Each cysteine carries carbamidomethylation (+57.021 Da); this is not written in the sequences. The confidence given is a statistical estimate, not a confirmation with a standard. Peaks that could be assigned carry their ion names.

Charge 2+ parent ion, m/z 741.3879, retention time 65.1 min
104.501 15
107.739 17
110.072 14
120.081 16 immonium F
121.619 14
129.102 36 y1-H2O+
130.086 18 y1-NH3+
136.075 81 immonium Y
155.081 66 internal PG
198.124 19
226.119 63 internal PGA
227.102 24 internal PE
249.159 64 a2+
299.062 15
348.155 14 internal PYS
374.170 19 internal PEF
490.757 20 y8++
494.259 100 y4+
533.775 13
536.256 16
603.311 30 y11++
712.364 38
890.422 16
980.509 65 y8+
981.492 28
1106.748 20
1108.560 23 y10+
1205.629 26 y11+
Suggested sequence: YIPGAPEFIPYSK (90%)
Intensity explained: 75% | Protein's organism: Aspergillus brasiliensis | Measured neutral mass: 1480.761 Da

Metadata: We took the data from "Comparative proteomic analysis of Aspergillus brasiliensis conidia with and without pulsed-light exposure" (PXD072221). Sample from Aspergillus brasiliensis CBS 101740. Shotgun proteomics compared Aspergillus brasiliensis conidia exposed to a high-fluence pulsed-light treatment (xenon lamp) with untreated conidia, to assess molecular alterations such as oxidative damage. Four biological replicates per condition, label-free. The sample: strain: CBS 101740; material: conidia; treatment: pulsed light; dose: 1.24 J/cm2. For digestion, trypsin was used. Instrument of acquisition: Q Exactive HF.